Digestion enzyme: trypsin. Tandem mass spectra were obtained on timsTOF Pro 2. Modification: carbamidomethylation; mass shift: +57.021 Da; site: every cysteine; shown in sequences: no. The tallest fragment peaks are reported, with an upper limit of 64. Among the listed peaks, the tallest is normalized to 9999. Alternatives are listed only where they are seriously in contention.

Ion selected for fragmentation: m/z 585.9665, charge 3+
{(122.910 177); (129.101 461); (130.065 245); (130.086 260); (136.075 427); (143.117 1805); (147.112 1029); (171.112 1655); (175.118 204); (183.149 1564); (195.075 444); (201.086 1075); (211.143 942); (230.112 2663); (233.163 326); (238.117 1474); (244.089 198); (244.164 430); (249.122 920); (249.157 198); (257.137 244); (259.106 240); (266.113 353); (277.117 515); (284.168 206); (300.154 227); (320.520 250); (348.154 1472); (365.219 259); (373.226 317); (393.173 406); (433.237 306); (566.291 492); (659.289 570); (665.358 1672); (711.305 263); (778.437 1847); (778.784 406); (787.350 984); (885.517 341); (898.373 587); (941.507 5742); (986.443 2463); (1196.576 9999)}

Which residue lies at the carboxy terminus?
Lysine, i.e. K.

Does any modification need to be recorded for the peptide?
No, nothing to report.

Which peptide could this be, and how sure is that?
1) VAEFIPLAQQSCQHK (very high, 99%)

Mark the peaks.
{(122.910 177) n/a; (129.101 461) y1-H2O; (130.065 245) n/a; (130.086 260) y1-NH3; (136.075 427) n/a; (143.117 1805) a2; (147.112 1029) y1; (171.112 1655) b2; (175.118 204) n/a; (183.149 1564) IP-CO internal; (195.075 444) n/a; (201.086 1075) AE internal; (211.143 942) IP internal; (230.112 2663) n/a; (233.163 326) n/a; (238.117 1474) n/a; (244.089 198) n/a; (244.164 430) n/a; (249.122 920) EF-CO internal; (249.157 198) n/a; (257.137 244) n/a; (259.106 240) EF-H2O internal; (266.113 353) n/a; (277.117 515) EF internal; (284.168 206) y2; (300.154 227) b3; (320.520 250) n/a; (348.154 1472) AEF internal; (365.219 259) n/a; (373.226 317) n/a; (393.173 406) n/a; (433.237 306) n/a; (566.291 492) n/a; (659.289 570) y5; (665.358 1672) n/a; (711.305 263) n/a; (778.437 1847) n/a; (778.784 406) n/a; (787.350 984) y6; (885.517 341) n/a; (898.373 587) y7-NH3; (941.507 5742) n/a; (986.443 2463) y8; (1196.576 9999) y10}

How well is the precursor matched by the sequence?
m/z calculated: 585.9664. Resulting error: +0.2 ppm.

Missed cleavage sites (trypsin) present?
No, none.

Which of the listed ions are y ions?
y1, y2, y5, y6, y8 and y10.